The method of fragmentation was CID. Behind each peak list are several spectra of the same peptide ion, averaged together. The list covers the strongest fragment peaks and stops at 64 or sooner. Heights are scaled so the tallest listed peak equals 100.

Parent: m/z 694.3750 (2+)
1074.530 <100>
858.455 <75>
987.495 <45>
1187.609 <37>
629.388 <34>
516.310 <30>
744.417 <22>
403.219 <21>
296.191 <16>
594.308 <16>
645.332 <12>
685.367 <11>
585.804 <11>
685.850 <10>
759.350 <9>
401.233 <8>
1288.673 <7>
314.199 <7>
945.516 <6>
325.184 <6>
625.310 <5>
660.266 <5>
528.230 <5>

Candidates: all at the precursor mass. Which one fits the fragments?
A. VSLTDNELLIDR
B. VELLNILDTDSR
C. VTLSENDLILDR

It's C: VTLSENDLILDR. Matching b and y ions: 7 for A, 1 for B and 13 for C.

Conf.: confident, 99%
Interpreted peaks: b3-18 (296.191), b3 (314.199), b4 (401.233), y3 (403.219), y4 (516.310), y10-17^2 (585.804), y10^2 (594.308), y5 (629.388), p-18^2 (685.367), p-17^2 (685.850), y6 (744.417), b7 (759.350), y7 (858.455), y8 (987.495), y9 (1074.530), y10 (1187.609), y11 (1288.673)